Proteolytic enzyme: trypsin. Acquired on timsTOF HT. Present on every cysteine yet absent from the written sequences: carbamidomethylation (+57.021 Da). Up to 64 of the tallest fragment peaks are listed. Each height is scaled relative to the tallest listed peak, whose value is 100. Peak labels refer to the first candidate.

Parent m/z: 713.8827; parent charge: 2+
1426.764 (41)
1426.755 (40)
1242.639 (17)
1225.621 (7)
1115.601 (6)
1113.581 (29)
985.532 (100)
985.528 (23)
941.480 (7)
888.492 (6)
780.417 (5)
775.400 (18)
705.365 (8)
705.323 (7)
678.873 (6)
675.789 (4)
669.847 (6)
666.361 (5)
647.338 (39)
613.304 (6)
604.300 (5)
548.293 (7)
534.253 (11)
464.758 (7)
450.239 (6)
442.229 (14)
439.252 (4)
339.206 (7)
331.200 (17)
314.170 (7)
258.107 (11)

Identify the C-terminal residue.
It is arginine (R).

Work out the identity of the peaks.
534.253 y4 | 647.338 y5 +L | 775.400 y6 +Q | 888.492 y7 +L | 985.532 y8 +P | 1113.581 y9 +Q | 1242.639 y10 +E | 314.170 b3 +ALE | 442.229 b4 +Q | 780.417 b7 +PLQ | 548.293 y9-H2O 2+ | 1225.621 y10-NH3 | 613.304 y10-NH3 2+ | 669.847 y11-NH3 2+ | 705.365 prec-NH3 2+ | 1426.755 prec | 258.107 internal-EQ | 339.206 internal-QPL

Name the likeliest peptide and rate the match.
ALEQPLQLTEER
Probability correct: 0.99